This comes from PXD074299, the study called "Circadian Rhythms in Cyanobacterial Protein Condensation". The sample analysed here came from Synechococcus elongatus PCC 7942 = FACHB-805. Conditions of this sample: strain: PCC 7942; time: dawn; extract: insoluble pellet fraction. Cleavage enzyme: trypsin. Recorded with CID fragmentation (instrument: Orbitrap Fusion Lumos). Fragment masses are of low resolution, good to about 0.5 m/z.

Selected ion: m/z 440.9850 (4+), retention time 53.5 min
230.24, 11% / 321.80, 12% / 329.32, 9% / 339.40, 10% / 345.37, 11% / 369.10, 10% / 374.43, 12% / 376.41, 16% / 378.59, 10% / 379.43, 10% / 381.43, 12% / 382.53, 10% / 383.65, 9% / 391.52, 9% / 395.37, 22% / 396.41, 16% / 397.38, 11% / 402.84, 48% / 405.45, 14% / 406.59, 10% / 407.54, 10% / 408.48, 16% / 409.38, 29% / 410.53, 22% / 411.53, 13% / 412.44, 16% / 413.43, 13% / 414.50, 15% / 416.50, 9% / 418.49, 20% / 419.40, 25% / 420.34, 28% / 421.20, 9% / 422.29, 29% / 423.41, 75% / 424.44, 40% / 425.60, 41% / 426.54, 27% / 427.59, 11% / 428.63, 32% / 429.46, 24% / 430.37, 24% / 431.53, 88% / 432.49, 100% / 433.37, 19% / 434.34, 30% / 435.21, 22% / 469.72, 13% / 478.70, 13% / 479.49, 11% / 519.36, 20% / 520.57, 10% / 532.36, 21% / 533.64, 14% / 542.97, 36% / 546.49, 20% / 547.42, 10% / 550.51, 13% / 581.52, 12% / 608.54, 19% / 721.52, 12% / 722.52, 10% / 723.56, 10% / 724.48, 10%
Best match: (+229.16)-RGQANVTQMHYAR 95%
Formula: C71[13C]4H122N25[15N]O21S | Share of listed intensity explained: 9% | Backbone bonds with an ion: 4 of 12 | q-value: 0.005 | Precursor neutral mass: 1759.911 Da | Stretches of unproven order: R1-V6, T7-Q8, Y11-R13
Annotation: y3 409.38; b6^2 428.63; b8^2 542.97; b9^2 608.54